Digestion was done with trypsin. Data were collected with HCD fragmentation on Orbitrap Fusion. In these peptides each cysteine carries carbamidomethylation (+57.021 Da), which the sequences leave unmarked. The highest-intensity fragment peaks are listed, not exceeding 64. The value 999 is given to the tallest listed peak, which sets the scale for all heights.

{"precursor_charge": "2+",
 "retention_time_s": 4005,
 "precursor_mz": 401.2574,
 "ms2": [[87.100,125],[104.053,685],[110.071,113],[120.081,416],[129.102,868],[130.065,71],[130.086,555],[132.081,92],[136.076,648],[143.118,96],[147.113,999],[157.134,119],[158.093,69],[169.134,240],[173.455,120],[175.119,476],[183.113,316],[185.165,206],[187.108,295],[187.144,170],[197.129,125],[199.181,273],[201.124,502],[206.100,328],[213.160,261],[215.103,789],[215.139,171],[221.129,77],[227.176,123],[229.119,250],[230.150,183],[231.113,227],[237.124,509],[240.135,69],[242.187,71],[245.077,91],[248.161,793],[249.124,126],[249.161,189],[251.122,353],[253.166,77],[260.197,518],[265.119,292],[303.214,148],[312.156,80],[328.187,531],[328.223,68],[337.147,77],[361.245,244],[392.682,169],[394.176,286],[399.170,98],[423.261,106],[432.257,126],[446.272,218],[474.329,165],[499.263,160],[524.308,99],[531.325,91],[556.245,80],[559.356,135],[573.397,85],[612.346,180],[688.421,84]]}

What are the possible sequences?
LDVLITK
Certainty: almost certain, 99%
Next best: none

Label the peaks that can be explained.
147.113 is y1+; 248.161 is y2+; 361.245 is y3+; 474.329 is y4+; 573.397 is y5+; 688.421 is y6+; 229.119 is b2+; 328.187 is b3+; 129.102 is y1-H2O+; 130.086 is y1-NH3+; 230.150 is y2-H2O+; 423.261 is b4-H2O+; 201.124 is a2+; 328.223 is internal LIT

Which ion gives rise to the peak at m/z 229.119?
The ion b2+ gives the peak at m/z 229.119; it corresponds to the first 2 residues (LD), charge 1+.

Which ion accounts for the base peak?
The signal at m/z 147.113 corresponds to y1+, namely the last residue (K), charge 1+.